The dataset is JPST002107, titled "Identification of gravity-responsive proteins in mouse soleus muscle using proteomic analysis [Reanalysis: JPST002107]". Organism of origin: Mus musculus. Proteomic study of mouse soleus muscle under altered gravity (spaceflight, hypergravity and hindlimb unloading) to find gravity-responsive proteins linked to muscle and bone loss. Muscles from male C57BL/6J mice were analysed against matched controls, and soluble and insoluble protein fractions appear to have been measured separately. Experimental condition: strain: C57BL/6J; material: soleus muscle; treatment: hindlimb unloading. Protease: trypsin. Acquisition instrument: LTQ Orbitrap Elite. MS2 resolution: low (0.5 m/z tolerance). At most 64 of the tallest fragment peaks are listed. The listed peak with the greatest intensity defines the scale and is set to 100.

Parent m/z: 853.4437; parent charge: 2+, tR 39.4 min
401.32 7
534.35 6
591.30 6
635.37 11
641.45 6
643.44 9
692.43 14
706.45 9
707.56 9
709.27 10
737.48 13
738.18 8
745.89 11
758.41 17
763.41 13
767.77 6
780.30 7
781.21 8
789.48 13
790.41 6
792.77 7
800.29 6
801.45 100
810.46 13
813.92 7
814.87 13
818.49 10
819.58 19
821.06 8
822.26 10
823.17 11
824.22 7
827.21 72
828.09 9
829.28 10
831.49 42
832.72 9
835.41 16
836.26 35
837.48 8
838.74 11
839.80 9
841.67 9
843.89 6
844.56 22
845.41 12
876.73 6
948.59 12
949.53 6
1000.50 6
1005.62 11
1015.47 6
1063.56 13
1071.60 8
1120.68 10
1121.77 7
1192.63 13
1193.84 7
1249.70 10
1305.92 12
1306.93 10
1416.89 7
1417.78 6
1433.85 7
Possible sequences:
1. [+57.0215]-SKQLEDELATMQKK | 0.65
2. SK[+57.0215]QLEDELATMQKK | 0.20
These differ only in where the modification sits.
Protein match: Tropomyosin alpha-3 chain (Tpm3, P21107) | Location: 37-50 | Taxon: Mus musculus | Measured neutral mass: 1704.873 Da
What each peak is (top candidate): 401.32 [b3] | 534.35 [y4] | 635.37 [y5] | 643.44 [b5] | 706.45 [y6] | 758.41 [b6] | 819.58 [y7] | 844.56 [prec-H2O^2+] | 948.59 [y8] | 949.53 [y8 isotope] | 1000.50 [b8] | 1063.56 [y9] | 1071.60 [b9] | 1192.63 [y10] | 1416.89 [y12-NH3] | 1417.78 [y12-NH3 isotope] | 1433.85 [y12]